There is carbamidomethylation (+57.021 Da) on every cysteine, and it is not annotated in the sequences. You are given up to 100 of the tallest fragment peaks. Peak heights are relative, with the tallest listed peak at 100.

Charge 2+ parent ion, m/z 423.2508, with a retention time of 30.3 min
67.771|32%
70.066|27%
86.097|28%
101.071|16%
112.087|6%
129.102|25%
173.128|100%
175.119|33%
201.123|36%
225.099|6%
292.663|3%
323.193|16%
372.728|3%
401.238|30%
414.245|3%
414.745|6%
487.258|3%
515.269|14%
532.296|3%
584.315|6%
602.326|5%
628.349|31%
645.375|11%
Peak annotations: {"86.097": "imm. L/I", "112.087": "imm. R-17", "173.128": "a2", "175.119": "y1", "201.123": "b2", "323.193": "y5(2+)", "372.728": "y6(2+)", "401.238": "b4", "414.245": "precursor-18(2+)", "515.269": "y4-17", "532.296": "y4", "628.349": "y5-17", "645.375": "y5"}
Peptide call: TVLSNRR 99%
Mods: none; Elemental formula: C34H64N14O11; Error: -1.0 ppm; Bonds covered: 5 of 6; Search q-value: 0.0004; Taxon: Pseudomonas putida; Measured neutral mass: 844.487 Da; Order not fixed by the main ion series: N5-R6

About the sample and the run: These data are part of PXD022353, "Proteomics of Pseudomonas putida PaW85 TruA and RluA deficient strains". The origin of the sample is Pseudomonas putida KT2440. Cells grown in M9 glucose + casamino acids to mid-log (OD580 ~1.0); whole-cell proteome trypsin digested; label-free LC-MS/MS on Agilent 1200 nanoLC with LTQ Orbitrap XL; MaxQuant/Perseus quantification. Recorded for this sample: strain: PaW85 (KT2440 isogenic); material: whole cells; genotype: rluA deletion; medium: M9 glucose + casamino acids; time: mid-log phase. The peptides result from digestion with trypsin. Run on LTQ Orbitrap XL.